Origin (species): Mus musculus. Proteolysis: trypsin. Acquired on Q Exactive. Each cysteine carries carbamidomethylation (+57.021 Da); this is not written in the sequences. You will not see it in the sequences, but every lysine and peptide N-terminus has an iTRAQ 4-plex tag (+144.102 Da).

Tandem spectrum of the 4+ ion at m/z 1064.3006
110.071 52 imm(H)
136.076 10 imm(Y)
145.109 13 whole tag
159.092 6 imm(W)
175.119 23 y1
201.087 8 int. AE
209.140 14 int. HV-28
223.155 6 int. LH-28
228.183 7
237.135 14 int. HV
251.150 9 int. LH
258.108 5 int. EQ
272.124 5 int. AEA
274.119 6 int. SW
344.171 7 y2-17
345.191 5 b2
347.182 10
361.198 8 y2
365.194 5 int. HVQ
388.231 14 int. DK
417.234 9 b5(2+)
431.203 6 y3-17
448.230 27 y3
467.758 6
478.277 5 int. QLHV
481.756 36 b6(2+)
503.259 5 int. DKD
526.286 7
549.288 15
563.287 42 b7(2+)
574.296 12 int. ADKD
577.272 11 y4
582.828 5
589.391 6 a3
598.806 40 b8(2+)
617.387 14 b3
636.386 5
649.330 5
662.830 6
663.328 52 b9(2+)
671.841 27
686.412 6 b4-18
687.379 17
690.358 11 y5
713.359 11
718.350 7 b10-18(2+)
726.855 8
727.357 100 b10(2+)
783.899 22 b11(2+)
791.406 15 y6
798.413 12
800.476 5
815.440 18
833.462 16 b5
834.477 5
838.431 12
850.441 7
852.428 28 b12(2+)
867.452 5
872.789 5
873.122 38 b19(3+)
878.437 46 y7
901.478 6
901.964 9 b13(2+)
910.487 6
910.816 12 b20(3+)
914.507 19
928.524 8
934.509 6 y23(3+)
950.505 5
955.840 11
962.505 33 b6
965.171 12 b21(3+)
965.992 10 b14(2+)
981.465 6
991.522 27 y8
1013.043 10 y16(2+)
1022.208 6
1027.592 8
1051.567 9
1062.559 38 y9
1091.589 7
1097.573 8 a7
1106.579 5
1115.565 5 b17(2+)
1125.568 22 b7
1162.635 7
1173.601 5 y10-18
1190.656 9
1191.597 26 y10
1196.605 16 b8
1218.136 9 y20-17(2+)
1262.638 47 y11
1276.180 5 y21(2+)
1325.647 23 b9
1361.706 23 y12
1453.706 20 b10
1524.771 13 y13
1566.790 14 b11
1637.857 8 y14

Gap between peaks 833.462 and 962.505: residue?
Between the peaks lies a gap of 129.043, matching glutamate (E), for which the residue mass is 129.043.

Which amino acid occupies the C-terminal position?
Arginine (R).

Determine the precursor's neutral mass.
4253.173 Da, found by subtracting 1.00728 from the m/z and multiplying the difference by 4.

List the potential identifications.
AEKSEEYAEQLHVQLADKDLYVAEALSTLESWR
How sure: very high

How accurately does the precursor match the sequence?
The mass error is -2.9 ppm, as the calculated m/z is 1064.3037.

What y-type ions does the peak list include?
y1, y2, y3, y4, y5, y6, y7, y8, y9, y10, y11, y12, y13, y14, y16, y21 and y23.

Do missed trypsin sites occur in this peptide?
Count: 2. Location: after K3 and K18.

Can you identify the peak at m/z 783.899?
The peak at m/z 783.899 is the ion b11(2+), which here means the first 11 residues (AEKSEEYAEQL), charge 2+.